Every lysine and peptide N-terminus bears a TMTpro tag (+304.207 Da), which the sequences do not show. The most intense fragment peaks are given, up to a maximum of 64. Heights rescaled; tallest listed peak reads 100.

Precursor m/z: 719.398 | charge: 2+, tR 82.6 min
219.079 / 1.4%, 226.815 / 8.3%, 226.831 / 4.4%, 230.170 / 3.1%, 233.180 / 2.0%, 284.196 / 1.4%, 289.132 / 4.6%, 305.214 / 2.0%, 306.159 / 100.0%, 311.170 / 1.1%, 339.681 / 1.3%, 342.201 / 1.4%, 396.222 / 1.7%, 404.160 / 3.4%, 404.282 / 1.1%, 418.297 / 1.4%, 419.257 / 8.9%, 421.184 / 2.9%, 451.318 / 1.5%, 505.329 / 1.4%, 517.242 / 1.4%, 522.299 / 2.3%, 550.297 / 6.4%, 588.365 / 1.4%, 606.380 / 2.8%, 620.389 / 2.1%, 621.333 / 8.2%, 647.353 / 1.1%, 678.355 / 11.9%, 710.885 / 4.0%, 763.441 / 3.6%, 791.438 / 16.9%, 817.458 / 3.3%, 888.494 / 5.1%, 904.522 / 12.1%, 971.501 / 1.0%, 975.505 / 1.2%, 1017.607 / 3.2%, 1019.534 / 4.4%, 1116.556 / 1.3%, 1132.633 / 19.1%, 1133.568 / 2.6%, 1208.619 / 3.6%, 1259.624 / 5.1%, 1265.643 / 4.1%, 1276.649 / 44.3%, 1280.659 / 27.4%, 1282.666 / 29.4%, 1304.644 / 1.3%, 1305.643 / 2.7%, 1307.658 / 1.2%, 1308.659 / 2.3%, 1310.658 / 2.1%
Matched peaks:
306.159,y2
421.184,y3
647.353,y5
817.458,y7
888.494,y8
1019.534,y9
419.257,b1
550.297,b2
621.333,b3
678.355,b4
791.438,b5
904.522,b6
1017.607,b7
1132.633,b8
289.132,y2-NH3
404.160,y3-NH3
517.242,y4-NH3
522.299,a2
763.441,a5
710.885,p-NH3++
284.196,int(GLL)
342.201,int(LID)
305.214,cleaved tag
Call: NMAGLLIDMR
ID confidence: 99%
Alternatives: none close
Molecular formula: C55[13C]7H109N15[15N]2O17S2
Monoisotopic mass: 1436.7804 Da
Backbone bonds with an ion: 8 of 9
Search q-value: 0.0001
Taxon: Bdellovibrio bacteriovorus
Precursor neutral mass: 1436.781 Da
Residues whose order the peaks leave open: M9-R10

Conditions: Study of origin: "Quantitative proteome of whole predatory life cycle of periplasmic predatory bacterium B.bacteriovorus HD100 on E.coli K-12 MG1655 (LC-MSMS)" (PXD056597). The sample was taken from Bdellovibrio bacteriovorus HD100. Enzyme used for proteolysis: trypsin. The instrument used was Orbitrap Fusion Lumos.